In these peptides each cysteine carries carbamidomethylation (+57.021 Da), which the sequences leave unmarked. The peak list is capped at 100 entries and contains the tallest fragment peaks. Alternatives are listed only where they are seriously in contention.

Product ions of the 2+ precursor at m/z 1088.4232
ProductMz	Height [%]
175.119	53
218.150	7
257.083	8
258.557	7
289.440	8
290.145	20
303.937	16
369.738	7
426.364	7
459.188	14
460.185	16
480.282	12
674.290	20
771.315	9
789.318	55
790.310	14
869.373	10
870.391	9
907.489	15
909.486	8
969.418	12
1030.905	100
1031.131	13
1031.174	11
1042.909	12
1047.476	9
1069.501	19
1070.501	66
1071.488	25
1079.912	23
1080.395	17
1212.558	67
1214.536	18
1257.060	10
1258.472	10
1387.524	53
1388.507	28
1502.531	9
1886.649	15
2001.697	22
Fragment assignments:
y16^2+: 1030.905
b6: 789.318
y11: 1387.524
y1: 175.119
p-17^2+: 1079.912
b16: 2001.697
b5: 674.290
y2: 290.145
y8: 969.418
y10: 1258.472
y12: 1502.531
b6-18: 771.315
Ranked matches:
- DCRLEDECEYACGVEDR, 90%
PTMs: only the fixed ones; Error: +0.7 ppm; Cleavages seen: 7 of 16; Residues whose order the peaks leave open: C2-E5, C8-E9, Y10-E15

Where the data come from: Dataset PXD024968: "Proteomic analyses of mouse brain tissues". In terms of species, the sample is from Mus musculus. Proteolysis: trypsin. Acquisition: HCD on Q Exactive HF.